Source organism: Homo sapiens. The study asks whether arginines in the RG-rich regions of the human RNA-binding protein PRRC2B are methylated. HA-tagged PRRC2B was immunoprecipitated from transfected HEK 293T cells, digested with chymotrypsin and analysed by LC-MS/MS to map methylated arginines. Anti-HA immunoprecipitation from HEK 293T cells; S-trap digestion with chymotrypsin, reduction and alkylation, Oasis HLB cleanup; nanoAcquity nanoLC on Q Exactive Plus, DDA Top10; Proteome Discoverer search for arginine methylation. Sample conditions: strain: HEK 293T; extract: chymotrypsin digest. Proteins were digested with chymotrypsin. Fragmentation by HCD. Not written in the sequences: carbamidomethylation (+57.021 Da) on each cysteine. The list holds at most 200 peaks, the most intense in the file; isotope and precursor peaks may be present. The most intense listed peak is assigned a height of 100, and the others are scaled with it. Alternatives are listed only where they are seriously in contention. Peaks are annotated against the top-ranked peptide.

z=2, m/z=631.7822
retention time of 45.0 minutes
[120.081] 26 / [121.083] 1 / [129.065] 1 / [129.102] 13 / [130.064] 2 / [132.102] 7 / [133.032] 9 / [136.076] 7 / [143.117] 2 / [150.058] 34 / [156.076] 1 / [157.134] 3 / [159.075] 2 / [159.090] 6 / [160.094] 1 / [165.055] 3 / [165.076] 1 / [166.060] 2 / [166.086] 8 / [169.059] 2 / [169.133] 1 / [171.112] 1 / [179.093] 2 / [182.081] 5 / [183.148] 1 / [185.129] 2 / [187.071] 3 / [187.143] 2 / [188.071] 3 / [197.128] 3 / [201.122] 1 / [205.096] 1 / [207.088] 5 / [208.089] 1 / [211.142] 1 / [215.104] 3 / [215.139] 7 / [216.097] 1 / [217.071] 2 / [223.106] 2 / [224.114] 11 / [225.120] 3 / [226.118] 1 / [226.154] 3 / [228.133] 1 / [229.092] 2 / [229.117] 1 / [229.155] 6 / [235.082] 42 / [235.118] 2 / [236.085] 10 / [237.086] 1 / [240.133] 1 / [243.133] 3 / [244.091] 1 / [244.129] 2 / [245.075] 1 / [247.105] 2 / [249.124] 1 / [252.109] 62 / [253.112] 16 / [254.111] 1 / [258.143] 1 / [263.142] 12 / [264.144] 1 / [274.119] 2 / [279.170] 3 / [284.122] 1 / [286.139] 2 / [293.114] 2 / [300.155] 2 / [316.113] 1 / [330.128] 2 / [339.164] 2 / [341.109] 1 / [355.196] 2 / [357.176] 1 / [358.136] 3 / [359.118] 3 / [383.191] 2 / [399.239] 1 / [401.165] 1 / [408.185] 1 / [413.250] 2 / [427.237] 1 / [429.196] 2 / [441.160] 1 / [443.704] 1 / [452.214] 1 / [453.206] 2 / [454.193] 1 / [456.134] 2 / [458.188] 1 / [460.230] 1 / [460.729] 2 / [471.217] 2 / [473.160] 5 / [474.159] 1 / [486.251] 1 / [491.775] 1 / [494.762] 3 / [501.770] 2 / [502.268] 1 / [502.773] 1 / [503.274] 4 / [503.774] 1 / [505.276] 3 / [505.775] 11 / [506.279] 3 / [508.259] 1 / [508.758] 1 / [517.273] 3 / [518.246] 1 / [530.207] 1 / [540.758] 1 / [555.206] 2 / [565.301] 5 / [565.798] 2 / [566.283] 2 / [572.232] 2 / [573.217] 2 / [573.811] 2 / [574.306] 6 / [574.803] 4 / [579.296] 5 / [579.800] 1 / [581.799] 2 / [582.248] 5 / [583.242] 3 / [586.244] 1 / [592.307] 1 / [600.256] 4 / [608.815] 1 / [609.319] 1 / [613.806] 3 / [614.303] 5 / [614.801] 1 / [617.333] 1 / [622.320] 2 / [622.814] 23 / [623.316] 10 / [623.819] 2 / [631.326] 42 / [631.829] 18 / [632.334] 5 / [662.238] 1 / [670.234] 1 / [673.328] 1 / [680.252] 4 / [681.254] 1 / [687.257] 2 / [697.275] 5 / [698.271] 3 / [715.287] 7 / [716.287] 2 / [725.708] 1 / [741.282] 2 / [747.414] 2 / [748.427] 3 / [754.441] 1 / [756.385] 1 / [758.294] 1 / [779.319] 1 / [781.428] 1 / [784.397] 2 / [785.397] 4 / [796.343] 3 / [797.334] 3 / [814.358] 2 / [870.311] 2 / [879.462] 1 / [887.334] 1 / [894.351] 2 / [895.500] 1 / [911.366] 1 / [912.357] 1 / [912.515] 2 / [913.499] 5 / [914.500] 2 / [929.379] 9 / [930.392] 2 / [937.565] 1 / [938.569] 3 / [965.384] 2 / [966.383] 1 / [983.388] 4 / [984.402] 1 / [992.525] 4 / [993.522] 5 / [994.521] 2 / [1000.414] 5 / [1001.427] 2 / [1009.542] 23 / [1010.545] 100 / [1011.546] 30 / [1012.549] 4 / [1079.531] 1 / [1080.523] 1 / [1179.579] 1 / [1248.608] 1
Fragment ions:
150.058 y1 +M
263.142 y2 +L
243.133 b2 +EI
357.176 b3 +N
471.217 b4 +N
600.256 b5 +E
715.287 b6 +D
814.358 b7 +V
929.379 b8 +D
1000.414 b9 +A
339.164 b3-H2O
453.206 b4-H2O
454.193 b4-NH3
582.248 b5-H2O
583.242 b5-NH3
697.275 b6-H2O
796.343 b7-H2O
797.334 b7-NH3
911.366 b8-H2O
912.357 b8-NH3
983.388 b9-NH3
215.139 a2
264.144 y2 iso1
716.287 b6 iso1
Rank 1: EINNEDVDALM
How sure: 99%
PTMs: none
Precursor error: +0.2 ppm
Backbone bonds with an ion: 9 of 10
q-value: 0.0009
Protein match: G-rich sequence factor 1 (GRSF1, Q12849)
Taxon: Homo sapiens
Cleavage: one end was not made by the enzyme
Residues the ladder does not order: E1-I2